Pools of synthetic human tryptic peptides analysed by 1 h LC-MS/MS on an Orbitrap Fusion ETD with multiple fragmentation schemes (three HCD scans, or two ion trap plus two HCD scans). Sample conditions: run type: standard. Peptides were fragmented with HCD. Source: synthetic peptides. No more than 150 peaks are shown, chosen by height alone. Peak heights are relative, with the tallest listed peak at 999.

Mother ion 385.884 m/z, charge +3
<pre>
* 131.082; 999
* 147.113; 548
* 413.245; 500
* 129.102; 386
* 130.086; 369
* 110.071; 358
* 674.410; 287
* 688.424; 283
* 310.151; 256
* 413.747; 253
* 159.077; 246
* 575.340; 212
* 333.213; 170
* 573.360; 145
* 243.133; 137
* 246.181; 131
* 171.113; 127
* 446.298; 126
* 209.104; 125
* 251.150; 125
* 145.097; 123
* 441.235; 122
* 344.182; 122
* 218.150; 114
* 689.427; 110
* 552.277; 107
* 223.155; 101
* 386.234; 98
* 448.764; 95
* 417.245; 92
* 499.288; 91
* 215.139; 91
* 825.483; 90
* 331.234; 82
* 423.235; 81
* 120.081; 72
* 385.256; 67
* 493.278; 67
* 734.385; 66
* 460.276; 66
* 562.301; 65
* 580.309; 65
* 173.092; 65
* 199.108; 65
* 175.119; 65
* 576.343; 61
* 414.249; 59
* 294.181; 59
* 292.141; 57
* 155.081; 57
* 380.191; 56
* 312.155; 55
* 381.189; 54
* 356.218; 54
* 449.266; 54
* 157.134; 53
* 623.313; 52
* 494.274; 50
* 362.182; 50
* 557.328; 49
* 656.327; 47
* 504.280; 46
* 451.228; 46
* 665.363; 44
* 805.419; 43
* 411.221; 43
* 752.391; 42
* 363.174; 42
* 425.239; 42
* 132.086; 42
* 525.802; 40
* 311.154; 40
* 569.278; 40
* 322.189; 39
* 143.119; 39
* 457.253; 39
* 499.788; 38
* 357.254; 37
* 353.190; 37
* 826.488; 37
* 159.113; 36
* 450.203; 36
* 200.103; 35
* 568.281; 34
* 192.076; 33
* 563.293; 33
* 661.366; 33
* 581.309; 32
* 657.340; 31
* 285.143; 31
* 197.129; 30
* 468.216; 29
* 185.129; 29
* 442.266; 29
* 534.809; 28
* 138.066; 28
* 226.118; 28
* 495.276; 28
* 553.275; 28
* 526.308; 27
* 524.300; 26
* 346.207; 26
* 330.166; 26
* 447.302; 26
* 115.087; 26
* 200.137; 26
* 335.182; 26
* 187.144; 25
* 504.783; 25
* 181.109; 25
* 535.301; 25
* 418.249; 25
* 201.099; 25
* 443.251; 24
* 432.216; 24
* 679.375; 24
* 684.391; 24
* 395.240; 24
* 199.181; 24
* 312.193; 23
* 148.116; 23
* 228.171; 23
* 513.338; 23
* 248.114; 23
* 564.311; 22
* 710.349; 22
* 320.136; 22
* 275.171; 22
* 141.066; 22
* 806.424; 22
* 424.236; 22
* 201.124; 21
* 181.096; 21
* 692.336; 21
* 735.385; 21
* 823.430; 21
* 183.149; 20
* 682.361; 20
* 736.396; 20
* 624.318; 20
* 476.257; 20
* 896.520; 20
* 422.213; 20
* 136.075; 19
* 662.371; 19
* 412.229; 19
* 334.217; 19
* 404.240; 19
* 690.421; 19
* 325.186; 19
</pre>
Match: SATAHIEISVK
P(correct): 0.99
Modifications: none; Chemical formula: C50H86N14O17; Monoisotopic mass: 1154.6295 Da; Explained intensity: 66%; Bond coverage: 10 of 10; Precursor neutral mass: 1154.630 Da; Order not fixed by the main ion series: none
Assignments:
m/z 110.071: Imm-H
m/z 129.102: y1-H2O
m/z 130.086: y1-NH3
m/z 131.082: a2
m/z 132.086: a2 iso1
m/z 141.066: b2-H2O
m/z 145.097: int(AT-CO)
m/z 147.113: y1
m/z 148.116: y1 iso1
m/z 155.081: int(AT-H2O)
m/z 159.077: b2
m/z 173.092: int(AT)
m/z 181.109: int(AH-CO)
m/z 201.124: int(IS)
m/z 209.104: int(AH)
m/z 215.139: y4-NH3^2+
m/z 223.155: int(HI-CO)
m/z 228.171: y2-H2O
m/z 243.133: int(IE)
m/z 246.181: y2
m/z 251.150: int(HI)
m/z 292.141: int(TAH-H2O)
m/z 310.151: int(TAH)
m/z 311.154: int(TAH) iso1
m/z 312.155: int(EIS-H2O)
m/z 322.189: int(AHI)
m/z 330.166: int(EIS)
m/z 333.213: y3
m/z 334.217: y3 iso1
m/z 356.218: int(IEI)
m/z 362.182: int(HIE-H2O)
m/z 380.191: int(HIE)
m/z 381.189: int(ATAH)
m/z 404.240: y7-H2O^2+
m/z 413.245: y7^2+
m/z 413.747: y7^2+ iso1
m/z 414.249: y7^2+ iso2
m/z 423.235: int(TAHI)
m/z 424.236: int(TAHI) iso1
m/z 443.251: int(IEIS)
m/z 446.298: y4
m/z 447.302: y4 iso1
m/z 448.764: y8^2+
m/z 449.266: y8^2+ iso1
m/z 451.228: int(AHIE)
m/z 468.216: b5
m/z 493.278: int(HIEI)
m/z 499.288: y9^2+
m/z 499.788: y9^2+ iso1
m/z 525.802: y10-H2O^2+
m/z 526.308: y10-H2O^2+ iso1
m/z 534.809: y10^2+
m/z 557.328: y5-H2O
m/z 563.293: b6-H2O
m/z 575.340: y5
m/z 576.343: y5 iso1
m/z 688.424: y6
m/z 689.427: y6 iso1
m/z 692.336: b7-H2O
m/z 710.349: b7
m/z 805.419: b8-H2O
m/z 806.424: b8-H2O iso1
m/z 823.430: b8
m/z 825.483: y7
m/z 826.488: y7 iso1
m/z 896.520: y8